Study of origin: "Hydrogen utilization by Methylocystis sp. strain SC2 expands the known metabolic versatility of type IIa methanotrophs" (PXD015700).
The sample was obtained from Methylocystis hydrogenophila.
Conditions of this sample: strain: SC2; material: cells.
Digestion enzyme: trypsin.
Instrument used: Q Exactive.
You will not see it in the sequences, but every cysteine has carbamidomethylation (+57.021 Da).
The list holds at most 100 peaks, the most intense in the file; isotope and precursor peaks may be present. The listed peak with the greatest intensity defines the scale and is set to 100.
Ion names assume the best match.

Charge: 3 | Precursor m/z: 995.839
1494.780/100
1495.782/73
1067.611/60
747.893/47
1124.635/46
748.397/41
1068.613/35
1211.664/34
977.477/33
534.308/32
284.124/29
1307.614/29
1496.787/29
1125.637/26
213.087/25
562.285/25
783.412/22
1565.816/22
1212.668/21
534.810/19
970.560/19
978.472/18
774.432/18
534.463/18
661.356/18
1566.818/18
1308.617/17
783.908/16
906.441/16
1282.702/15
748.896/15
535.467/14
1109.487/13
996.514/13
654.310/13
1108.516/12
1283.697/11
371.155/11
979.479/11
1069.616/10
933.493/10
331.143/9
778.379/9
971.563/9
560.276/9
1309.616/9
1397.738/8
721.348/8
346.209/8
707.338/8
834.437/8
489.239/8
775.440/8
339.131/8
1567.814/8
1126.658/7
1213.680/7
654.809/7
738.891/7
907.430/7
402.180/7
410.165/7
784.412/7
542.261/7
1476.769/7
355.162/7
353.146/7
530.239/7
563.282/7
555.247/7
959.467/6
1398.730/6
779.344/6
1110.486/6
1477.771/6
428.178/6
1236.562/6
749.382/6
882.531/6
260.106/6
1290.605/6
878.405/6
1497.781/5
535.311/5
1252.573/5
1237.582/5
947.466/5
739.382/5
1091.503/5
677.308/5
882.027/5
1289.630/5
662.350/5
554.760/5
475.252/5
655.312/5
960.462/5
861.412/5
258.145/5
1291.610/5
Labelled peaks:
ion	m/z
y3 +AQK	346.209
y4 +E	475.252
y5 +S	562.285
y6 +V	661.356
y7 +I	774.432
y9 +PV	970.560
y10 +P	1067.611
y10 2+	534.308
y11 +G	1124.635
y12 +S	1211.664
y13 +A	1282.702
y14 +D	1397.738
y15 +P	1494.780
y15 2+	747.893
y16 +A	1565.816
y16 2+	783.412
b5	560.276
b6 +F	707.338
b7 +A	778.379
b8 +Q	906.441
b9 +A	977.477
b10 +M	1108.516
b11 +Q	1236.562
b12 +A	1307.614
y2-NH3	258.145
y15-H2O	1476.769
y15-H2O 2+	738.891
y15-NH3 2+	739.382
b5-H2O	542.261
b9-H2O	959.467
b10-NH3	1091.503
int(PD)	213.087
int(MQ)	260.106
int(APD)	284.124
int(QAM)	331.143
int(APDA)	355.162
int(PDAS)	371.155
int(AQAM)	402.180
int(PDASG)	428.178
y10 2+ M+1	534.810
y10 2+ M+2	535.311
y15 2+ M+1	748.397
y15 2+ M+2	748.896
y7 M+1	775.440
y16 2+ M+1	783.908
y16 2+ M+2	784.412
b9-H2O M+1	960.462
y9 M+1	971.563
b9 M+1	978.472
b9 M+2	979.479
y10 M+1	1068.613
y10 M+2	1069.616
y11 M+1	1125.637
y12 M+1	1212.668
y12 M+2	1213.680
y13 M+1	1283.697
b12 M+1	1308.617
b12 M+2	1309.616
y14 M+1	1398.730
y15-H2O M+1	1477.771
y15 M+1	1495.782
y15 M+2	1496.787
y15 M+3	1497.781
y16 M+1	1566.818
y16 M+2	1567.814
Candidate: VVMTEFAQAMQAIAPDASGPPVIVSEAQK
Estimated probability: 0.99
Elemental formula: C131H213N33O42S2 | Monoisotopic mass: 2984.4987 Da | Intensity explained: 82% | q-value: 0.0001 | Protein: Hopanoid biosynthesis-associated RND transporter HpnN (EHO51_02100, A0A3G8M3X5) | Residues the ladder does not order: V1-E5, P21-V22, A27-K29